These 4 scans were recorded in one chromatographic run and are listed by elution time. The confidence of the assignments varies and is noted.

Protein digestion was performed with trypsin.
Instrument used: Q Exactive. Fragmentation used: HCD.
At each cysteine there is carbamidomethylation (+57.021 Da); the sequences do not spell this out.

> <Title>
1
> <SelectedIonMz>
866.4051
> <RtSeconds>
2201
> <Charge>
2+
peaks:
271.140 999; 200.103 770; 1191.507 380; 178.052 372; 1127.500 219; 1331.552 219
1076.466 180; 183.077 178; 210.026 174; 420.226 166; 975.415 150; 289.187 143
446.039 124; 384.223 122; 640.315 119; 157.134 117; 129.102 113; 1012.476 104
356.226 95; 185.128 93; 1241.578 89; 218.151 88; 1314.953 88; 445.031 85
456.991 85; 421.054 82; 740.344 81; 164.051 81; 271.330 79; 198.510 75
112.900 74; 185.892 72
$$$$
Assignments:
  218.15 y2+
  289.19 y3+
  420.23 y4+
  640.32 y6+
  975.42 y9+
  1076.47 y10+
  1191.51 y11+
  200.10 b2+
  271.14 b3+
  384.22 b4+
  129.10 y1-H2O+
  1012.48 y10-CH4SO+
  1127.50 y11-CH4SO+
  183.08 b2-NH3+
  356.23 a4+
  157.13 int(AL-CO)
  185.13 int(AL)
Candidate: AQALRDTSTM[+15.9949]GYMAAK as its M+1 isotope
Probability correct: 0.90
Mods: oxidation on M10
Matched intensity: 69%
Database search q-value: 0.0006
Observed mass: 1730.796 Da (M+1 peak)

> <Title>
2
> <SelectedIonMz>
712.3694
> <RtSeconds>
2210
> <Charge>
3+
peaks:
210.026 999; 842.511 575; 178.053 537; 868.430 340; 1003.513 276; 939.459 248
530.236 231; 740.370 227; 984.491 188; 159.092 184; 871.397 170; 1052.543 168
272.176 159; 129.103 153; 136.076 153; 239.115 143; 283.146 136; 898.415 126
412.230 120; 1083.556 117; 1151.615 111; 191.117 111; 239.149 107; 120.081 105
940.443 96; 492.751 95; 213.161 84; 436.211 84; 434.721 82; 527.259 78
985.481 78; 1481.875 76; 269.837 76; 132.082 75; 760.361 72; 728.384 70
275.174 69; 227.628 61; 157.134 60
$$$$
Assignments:
  275.17 y2+
  412.23 y3+
  527.26 y4+
  740.37 y7+
  868.43 y9+
  434.72 y9++
  939.46 y10+
  1052.54 y11+
  1151.62 y12+
  239.12 b2+
  530.24 b4+
  871.40 b7+
  436.21 b7++
  984.49 b8+
  492.75 b8++
  1083.56 b9+
  129.10 y1-H2O+
  136.08 immonium Y
Candidate: THYQPSR[+0.9840]IVLAGAGGVDHQK
Probability correct: 0.90
Mods: citrullination on R7
Matched intensity: 41%
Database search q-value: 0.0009
Observed mass: 2134.086 Da

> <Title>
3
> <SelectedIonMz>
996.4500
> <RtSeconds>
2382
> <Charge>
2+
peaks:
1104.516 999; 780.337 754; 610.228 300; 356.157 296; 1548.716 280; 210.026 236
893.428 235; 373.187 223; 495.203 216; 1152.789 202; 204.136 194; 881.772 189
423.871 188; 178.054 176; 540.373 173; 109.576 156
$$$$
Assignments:
  204.14 y2+
  495.20 y4+
  610.23 y5+
  780.34 y7+
  893.43 y8+
  1104.52 y10+
Candidate: SRQASENN[+0.9840]PNLGIDCMGK
Probability correct: 0.40
Competing matches: SRQ[+0.9840]ASENNPNLGIDCMGK - 0.25; SRQASEN[+0.9840]NPNLGIDCMGK - 0.20
Observed mass: 1990.885 Da

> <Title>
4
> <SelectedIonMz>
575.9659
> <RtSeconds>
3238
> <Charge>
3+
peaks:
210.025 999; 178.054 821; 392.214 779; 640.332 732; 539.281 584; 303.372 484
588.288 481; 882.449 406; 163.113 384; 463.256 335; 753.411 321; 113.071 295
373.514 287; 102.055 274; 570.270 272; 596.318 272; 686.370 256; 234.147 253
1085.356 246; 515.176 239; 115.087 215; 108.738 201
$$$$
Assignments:
  234.15 y2+
  392.21 y4+
  539.28 y5+
  640.33 y6+
  753.41 y7+
  882.45 y8+
  588.29 b6+
  570.27 b6-H2O+
  102.06 immonium E
Candidate: LGSCGLVRELTFGTSK as its M+1 isotope
Probability correct: 0.90
Mods: only the fixed ones
Matched intensity: 45%
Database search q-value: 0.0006
Observed mass: 1724.876 Da (M+1 peak)